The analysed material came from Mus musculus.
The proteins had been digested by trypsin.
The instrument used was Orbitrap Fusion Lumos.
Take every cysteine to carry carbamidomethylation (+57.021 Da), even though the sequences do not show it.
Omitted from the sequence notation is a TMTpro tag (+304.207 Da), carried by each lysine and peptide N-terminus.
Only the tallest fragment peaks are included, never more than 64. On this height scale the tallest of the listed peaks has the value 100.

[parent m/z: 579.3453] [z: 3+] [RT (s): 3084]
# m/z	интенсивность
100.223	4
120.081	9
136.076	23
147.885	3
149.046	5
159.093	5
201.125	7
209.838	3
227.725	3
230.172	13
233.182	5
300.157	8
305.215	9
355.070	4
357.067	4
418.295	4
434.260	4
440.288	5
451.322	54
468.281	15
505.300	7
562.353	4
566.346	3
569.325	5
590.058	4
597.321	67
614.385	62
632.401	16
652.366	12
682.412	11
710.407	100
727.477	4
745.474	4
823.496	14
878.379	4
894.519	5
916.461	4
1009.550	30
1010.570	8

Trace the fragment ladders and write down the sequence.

Precursor: m/z 579.3453; charge: 3+; neutral mass: 1735.014 Da.

y series | from C-terminus | start H2O + H+ (19.018):
y1 451.322: +432.304 = K(+304.21)
y2 614.385: +163.063 = Y
y3 727.477: +113.092 = L/I
Remainder from the last y ion to MH+: 1008.54 = an unassigned stretch

b ions in order from the N-terminus, measured from a proton (1.007):
b1 468.281: +467.274 = Y with the terminal +304.21
b2 597.321: +129.040 = E
b3 710.407: +113.086 = L/I
b4 823.496: +113.089 = L/I
b5 894.519: +71.023 = A
b6 1009.550: +115.031 = D
(MH+ - H2O) less the final b ion: 708.46 = an unassigned stretch

It matches YELIADIYK, which is 1735.005 Da by calculation. The masses do not tell L from I, so that choice is not read from the ladders.

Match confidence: 99%
Identified fragments: {"710.41": "b3", "597.32": "b2", "614.39": "y2", "451.32": "y1", "1009.55": "b6", "136.08": "Imm-Y", "468.28": "b1", "823.50": "b4", "682.41": "a3", "305.22": "cleaved tag", "300.16": "IAD internal", "505.30": "y6-NH3++", "569.33": "a2", "894.52": "b5", "440.29": "a1", "727.48": "y3"}